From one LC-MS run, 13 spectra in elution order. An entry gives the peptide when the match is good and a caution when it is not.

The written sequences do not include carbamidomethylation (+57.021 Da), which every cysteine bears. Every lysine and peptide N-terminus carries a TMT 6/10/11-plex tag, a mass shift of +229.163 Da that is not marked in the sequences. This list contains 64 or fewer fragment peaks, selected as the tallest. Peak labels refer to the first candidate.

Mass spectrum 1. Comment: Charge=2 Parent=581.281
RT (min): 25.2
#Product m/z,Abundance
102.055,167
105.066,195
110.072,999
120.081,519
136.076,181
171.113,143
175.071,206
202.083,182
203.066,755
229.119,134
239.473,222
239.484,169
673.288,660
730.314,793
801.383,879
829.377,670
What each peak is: 730.314 (b4) | 829.377 (b5) | 102.055 (imm(E)) | 136.076 (imm(Y))
Candidate peptides: {"GAEY(+79.97)VSAR": "good"}
PTMs: phosphorylation on Y4
Protein: Splicing factor 3B subunit 1 (SF3B1, O75533)

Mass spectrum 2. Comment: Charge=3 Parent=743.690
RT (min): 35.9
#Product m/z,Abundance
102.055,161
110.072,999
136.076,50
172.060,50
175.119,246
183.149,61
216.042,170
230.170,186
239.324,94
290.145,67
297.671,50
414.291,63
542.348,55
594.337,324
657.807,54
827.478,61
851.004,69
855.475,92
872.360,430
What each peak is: 175.119 (y1) | 290.145 (y2) | 872.360 (y6) | 414.291 (b2) | 542.348 (b3) | 855.475 (b6) | 827.478 (a6) | 102.055 (imm(E)) | 110.072 (imm(H)) | 136.076 (imm(Y)) | 216.042 (imm(Y(ph))) | 230.170 (tag ion)
Candidate peptides: {"ALQSPEHHIDPIY(+79.97)EDR": "good"}
PTMs: phosphorylation on Y13
Protein: Catenin delta-2 (CTNND2, Q9UQB3)

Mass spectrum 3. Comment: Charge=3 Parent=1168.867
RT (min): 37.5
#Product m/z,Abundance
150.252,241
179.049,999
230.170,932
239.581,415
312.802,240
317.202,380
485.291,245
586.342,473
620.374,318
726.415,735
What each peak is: 179.049 (y1) | 317.202 (b1) | 485.291 (b3) | 586.342 (b4) | 620.374 (b8(2+)) | 726.415 (b10(2+)) | 230.170 (tag ion)
Candidate peptides: {"SPATPQAKPDGVTATAADEEEDEY(+79.97)SGGLC": "tentative"}

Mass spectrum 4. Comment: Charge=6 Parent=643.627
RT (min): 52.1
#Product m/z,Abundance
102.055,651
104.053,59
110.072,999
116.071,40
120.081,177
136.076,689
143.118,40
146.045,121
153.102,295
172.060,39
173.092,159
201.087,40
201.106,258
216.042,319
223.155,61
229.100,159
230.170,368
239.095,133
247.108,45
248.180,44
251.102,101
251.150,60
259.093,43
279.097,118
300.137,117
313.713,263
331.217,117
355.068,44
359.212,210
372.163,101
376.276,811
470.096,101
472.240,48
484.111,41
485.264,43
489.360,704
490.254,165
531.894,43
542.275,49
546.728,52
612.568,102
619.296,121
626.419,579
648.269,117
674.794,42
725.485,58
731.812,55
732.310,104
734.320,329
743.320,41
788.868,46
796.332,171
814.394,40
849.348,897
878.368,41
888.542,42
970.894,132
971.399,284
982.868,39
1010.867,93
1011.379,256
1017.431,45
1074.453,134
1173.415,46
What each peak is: 376.276 (y1) | 489.360 (y2) | 626.419 (y3) | 313.713 (y3(2+)) | 725.485 (y4) | 888.542 (y5) | 359.212 (b1) | 490.254 (b2) | 619.296 (b3) | 734.320 (b4) | 849.348 (b5) | 1017.431 (b7) | 1074.453 (b8) | 674.794 (b10(2+)) | 731.812 (b11(2+)) | 796.332 (b12(2+)) | 970.894 (b15(2+)) | 472.240 (b2-H2O) | 331.217 (a1) | 173.092 (int. AE-CO) | 201.087 (int. AE) | 201.106 (int. PM-CO) | 223.155 (int. HL-CO) | 229.100 (int. PM) | 251.102 (int. DY-CO) | 251.150 (int. HL) | 259.093 (int. EE) | 279.097 (int. DY) | 300.137 (int. PMA) | 102.055 (imm(E)) | 104.053 (imm(M)) | 110.072 (imm(H)) | 136.076 (imm(Y)) | 216.042 (imm(Y(ph))) | 230.170 (tag ion) | 971.399 (b15(2+) isotope)
Candidate peptides: {"EMEDDPAGHHNEYEGIPMAEEY(+79.97)DYVHLK": "tentative", "EMEDDPAGHHNEYEGIPMAEEYDY(+79.97)VHLK": "speculative", "EMEDDPAGHHNEY(+79.97)EGIPMAEEYDYVHLK": "speculative"}
Protein: Embryonal Fyn-associated substrate (EFS, O43281)

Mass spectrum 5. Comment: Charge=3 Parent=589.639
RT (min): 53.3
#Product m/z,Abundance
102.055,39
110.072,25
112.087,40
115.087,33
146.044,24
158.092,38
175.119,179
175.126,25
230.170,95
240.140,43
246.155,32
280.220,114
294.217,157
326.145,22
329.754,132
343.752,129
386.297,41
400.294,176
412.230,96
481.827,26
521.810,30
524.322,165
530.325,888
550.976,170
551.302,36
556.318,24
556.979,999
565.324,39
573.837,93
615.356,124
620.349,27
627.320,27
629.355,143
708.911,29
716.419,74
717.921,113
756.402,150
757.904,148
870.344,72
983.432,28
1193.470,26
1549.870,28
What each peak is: 175.119 (y1) | 246.155 (y2) | 294.217 (b1(2+)) | 343.752 (b2(2+)) | 400.294 (b3(2+)) | 521.810 (b4(2+)) | 158.092 (y1-NH3) | 412.230 (y4-H2O) | 627.320 (y6-H3PO4) | 870.344 (y7-H3PO4) | 983.432 (y8-H3PO4) | 556.318 (b5-H3PO4(2+)) | 620.349 (b6-H3PO4(2+)) | 556.979 (parent-H3PO4(3+)) | 112.087 (imm(R-NH3)) | 230.170 (tag ion)
Candidate peptides: {"KVIY(+79.97)S(+79.97)QPSAR": "tentative", "KVIY(+79.97)SQPS(+79.97)AR": "tentative"}
Protein: Junctional adhesion molecule A (F11R, Q9Y624)

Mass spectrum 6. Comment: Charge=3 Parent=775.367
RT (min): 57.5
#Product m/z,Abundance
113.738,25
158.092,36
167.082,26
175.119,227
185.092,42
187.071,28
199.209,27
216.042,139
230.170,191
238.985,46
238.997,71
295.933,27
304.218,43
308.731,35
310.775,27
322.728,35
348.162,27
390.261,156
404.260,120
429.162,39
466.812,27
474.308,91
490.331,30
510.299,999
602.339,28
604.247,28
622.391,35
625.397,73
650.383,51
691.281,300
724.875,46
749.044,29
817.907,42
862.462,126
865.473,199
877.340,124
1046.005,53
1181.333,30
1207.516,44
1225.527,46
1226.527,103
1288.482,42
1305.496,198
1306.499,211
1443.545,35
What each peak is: 175.119 (y1) | 604.247 (y4) | 691.281 (y5) | 877.340 (y7) | 1305.496 (y11) | 322.728 (b2(2+)) | 404.260 (b3(2+)) | 510.299 (b5(2+)) | 602.339 (b7(2+)) | 158.092 (y1-NH3) | 1288.482 (y11-NH3) | 167.082 (int. PS-H2O) | 185.092 (int. PS) | 187.071 (int. DA) | 429.162 (int. DPSE) | 216.042 (imm(Y(ph))) | 230.170 (tag ion) | 1306.499 (y11 isotope)
Candidate peptides: {"GKYPDPSEDADSSY(+79.97)VR": "firm"}
PTMs: phosphorylation on Y14
Protein: Sprouty-related, EVH1 domain-containing protein 2 (SPRED2, Q7Z698)

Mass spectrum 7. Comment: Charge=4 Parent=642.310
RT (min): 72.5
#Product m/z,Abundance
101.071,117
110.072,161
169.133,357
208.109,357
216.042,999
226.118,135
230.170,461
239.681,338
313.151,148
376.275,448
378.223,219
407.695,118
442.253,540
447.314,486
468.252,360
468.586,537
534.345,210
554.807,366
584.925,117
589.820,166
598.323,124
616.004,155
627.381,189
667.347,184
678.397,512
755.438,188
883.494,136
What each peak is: 376.275 (y1) | 447.314 (y2) | 534.345 (y3) | 678.397 (y5) | 627.381 (b3) | 755.438 (b4) | 378.223 (b4(2+)) | 883.494 (b5) | 442.253 (b5(2+)) | 554.807 (b7(2+)) | 598.323 (b8(2+)) | 226.118 (int. QP) | 313.151 (int. PQS) | 101.071 (imm(Q)) | 110.072 (imm(H)) | 216.042 (imm(Y(ph))) | 230.170 (tag ion)
Candidate peptides: {"FIHQQPQSSS(+79.97)PVY(+79.97)GSSAK": "fair", "FIHQQPQSS(+79.97)SPVY(+79.97)GSSAK": "speculative", "FIHQQPQSS(+79.97)S(+79.97)PVYGSSAK": "speculative"}
Protein: Paxillin (PXN, P49023)

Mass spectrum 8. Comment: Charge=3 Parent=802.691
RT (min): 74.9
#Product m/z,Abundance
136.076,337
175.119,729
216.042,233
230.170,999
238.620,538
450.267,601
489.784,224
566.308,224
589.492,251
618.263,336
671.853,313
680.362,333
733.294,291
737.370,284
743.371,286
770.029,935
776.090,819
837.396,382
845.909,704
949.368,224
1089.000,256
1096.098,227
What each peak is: 175.119 (y1) | 618.263 (y4) | 733.294 (y5) | 949.368 (y7) | 450.267 (b5(2+)) | 837.396 (b11(2+)) | 566.308 (b7-H3PO4(2+)) | 680.362 (b9-H3PO4(2+)) | 845.909 (b12-H3PO4(2+)) | 770.029 (parent-H3PO4(3+)) | 136.076 (imm(Y)) | 216.042 (imm(Y(ph))) | 230.170 (tag ion)
Candidate peptides: {"RELDRYS(+79.97)LDSEDLY(+79.97)SR": "good", "RELDRYS(+79.97)LDSEDLYS(+79.97)R": "speculative"}
PTMs: phosphorylation on S7 and phosphorylation on Y14
Protein: SH3 and multiple ankyrin repeat domains protein 2 (SHANK2, Q9UPX8)

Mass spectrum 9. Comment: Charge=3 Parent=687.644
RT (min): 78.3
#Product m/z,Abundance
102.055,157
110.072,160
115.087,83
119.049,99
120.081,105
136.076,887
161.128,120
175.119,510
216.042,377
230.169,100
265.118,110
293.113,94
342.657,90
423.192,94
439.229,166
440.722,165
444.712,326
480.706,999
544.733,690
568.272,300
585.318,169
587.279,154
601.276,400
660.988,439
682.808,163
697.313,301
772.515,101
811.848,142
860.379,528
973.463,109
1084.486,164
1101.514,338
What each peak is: 175.119 (y1) | 439.229 (y3) | 568.272 (y4) | 697.313 (y5) | 860.379 (y6) | 973.463 (y7) | 1101.514 (y8) | 423.192 (b4(2+)) | 480.706 (b5(2+)) | 544.733 (b6(2+)) | 601.276 (b7(2+)) | 682.808 (b8(2+)) | 811.848 (b10(2+)) | 1084.486 (y8-NH3) | 585.318 (b3-NH3) | 265.118 (int. YT) | 293.113 (int. YE) | 102.055 (imm(E)) | 136.076 (imm(Y)) | 216.042 (imm(Y(ph))) | 230.169 (tag ion)
Candidate peptides: {"SREY(+79.97)DQLYEEYTR": "firm"}
PTMs: phosphorylation on Y4
Protein: Phosphatidylinositol 3-kinase regulatory subunit beta (PIK3R2, O00459)

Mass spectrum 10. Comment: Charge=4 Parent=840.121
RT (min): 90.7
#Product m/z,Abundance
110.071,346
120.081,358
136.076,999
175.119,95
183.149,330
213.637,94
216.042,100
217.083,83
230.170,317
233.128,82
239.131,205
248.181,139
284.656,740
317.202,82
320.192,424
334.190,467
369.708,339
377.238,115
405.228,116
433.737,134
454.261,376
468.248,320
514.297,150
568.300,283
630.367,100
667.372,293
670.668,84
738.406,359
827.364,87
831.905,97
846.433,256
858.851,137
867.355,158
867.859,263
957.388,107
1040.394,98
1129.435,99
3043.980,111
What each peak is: 175.119 (y1) | 957.388 (y7) | 1129.435 (y9) | 317.202 (b1) | 454.261 (b2) | 568.300 (b3) | 284.656 (b3(2+)) | 667.372 (b4) | 334.190 (b4(2+)) | 738.406 (b5) | 369.708 (b5(2+)) | 405.228 (b6(2+)) | 433.737 (b7(2+)) | 867.355 (y15-H3PO4(2+)) | 468.248 (b8-H2O(2+)) | 110.071 (imm(H)) | 120.081 (imm(F)) | 136.076 (imm(Y)) | 216.042 (imm(Y(ph))) | 230.170 (tag ion) | 867.859 (y15-H3PO4(2+) isotope)
Candidate peptides: {"SHNVAAGSYEAPLPPGS(+79.97)FHGDFAY(+79.97)GTYR": "speculative", "SHNVAAGSY(+79.97)EAPLPPGSFHGDFAY(+79.97)GTYR": "speculative", "SHNVAAGS(+79.97)YEAPLPPGSFHGDFAY(+79.97)GTYR": "speculative", "SHNVAAGSY(+79.97)EAPLPPGSFHGDFAYGTY(+79.97)R": "speculative"}

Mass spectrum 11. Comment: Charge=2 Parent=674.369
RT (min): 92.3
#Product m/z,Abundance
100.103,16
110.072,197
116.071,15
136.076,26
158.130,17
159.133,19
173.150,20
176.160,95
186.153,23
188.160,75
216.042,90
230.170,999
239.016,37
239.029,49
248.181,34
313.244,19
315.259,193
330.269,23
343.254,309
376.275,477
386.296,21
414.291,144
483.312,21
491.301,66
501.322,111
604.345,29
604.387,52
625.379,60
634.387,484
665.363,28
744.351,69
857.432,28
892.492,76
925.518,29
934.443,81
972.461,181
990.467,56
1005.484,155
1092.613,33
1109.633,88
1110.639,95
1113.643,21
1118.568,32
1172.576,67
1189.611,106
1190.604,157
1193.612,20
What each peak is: 376.275 (y1) | 491.301 (y2) | 604.387 (y3) | 934.443 (y5) | 1005.484 (y6) | 343.254 (b1) | 414.291 (b2) | 501.322 (b3) | 744.351 (b4) | 857.432 (b5) | 972.461 (b6) | 483.312 (b3-H2O) | 315.259 (a1) | 386.296 (a2) | 625.379 (parent-H3PO4(2+)) | 665.363 (parent-H2O(2+)) | 136.076 (imm(Y)) | 216.042 (imm(Y(ph))) | 230.170 (tag ion)
Candidate peptides: {"LASY(+79.97)LDK": "firm"}
PTMs: phosphorylation on Y4

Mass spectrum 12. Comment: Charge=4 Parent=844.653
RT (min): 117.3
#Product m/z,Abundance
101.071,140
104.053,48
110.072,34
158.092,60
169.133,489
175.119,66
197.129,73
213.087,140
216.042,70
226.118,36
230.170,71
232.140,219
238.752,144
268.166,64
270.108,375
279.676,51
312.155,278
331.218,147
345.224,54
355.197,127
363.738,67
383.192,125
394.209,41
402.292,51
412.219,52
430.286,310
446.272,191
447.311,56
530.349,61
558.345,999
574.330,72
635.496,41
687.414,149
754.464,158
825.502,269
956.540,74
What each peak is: 175.119 (y1) | 232.140 (y2) | 345.224 (y3) | 446.272 (y4) | 574.330 (y5) | 687.414 (y6) | 331.218 (b1) | 430.286 (b2) | 558.345 (b3) | 754.464 (b5) | 825.502 (b6) | 956.540 (b7) | 158.092 (y1-NH3) | 402.292 (a2) | 530.349 (a3) | 169.133 (int. PV-CO) | 197.129 (int. PV) | 213.087 (int. PD) | 226.118 (int. QP) | 268.166 (int. PVA) | 270.108 (int. GPD) | 312.155 (int. PVD) | 383.192 (int. PDGL) | 101.071 (imm(Q)) | 104.053 (imm(M)) | 216.042 (imm(Y(ph))) | 230.170 (tag ion)
Candidate peptides: {"TVQPVAMGPDGLPVDASS(+79.97)VSNNY(+79.97)IQTLGR": "speculative", "TVQPVAMGPDGLPVDASSVS(+79.97)NNY(+79.97)IQTLGR": "speculative", "TVQPVAMGPDGLPVDAS(+79.97)SVSNNY(+79.97)IQTLGR": "speculative", "TVQPVAMGPDGLPVDASS(+79.97)VS(+79.97)NNYIQTLGR": "speculative"}

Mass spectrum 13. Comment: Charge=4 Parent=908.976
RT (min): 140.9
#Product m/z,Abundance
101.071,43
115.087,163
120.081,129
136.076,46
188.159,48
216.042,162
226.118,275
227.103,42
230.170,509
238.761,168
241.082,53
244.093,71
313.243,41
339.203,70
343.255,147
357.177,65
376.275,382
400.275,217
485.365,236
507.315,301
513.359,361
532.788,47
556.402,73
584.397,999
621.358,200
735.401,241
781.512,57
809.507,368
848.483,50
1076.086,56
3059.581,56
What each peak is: 376.275 (y1) | 507.315 (y2) | 621.358 (y3) | 735.401 (y4) | 848.483 (y5) | 343.255 (b1) | 400.275 (b2) | 513.359 (b3) | 584.397 (b4) | 809.507 (b6) | 485.365 (a3) | 556.402 (a4) | 781.512 (a6) | 226.118 (int. PQ) | 244.093 (int. QD) | 339.203 (int. PQI) | 357.177 (int. IQD) | 101.071 (imm(Q)) | 120.081 (imm(F)) | 136.076 (imm(Y)) | 216.042 (imm(Y(ph))) | 230.170 (tag ion)
Candidate peptides: {"LGLAPQIQDLY(+79.97)GKVDFTEEEINNMK": "tentative", "LGLAPQIQDLYGKVDFT(+79.97)EEEINNMK": "speculative"}
Protein: Ras GTPase-activating-like protein IQGAP1 (IQGAP1, P46940)

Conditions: Species sampled: Homo sapiens. Conditions of this sample: material: epithelial cells; health: HER2-positive breast cancer; extract: phosphotyrosine immunoprecipitation and IMAC phosphopeptide enrichment. Peptides were produced with trypsin as the protease. MS instrument: Q Exactive | fragmentation: HCD.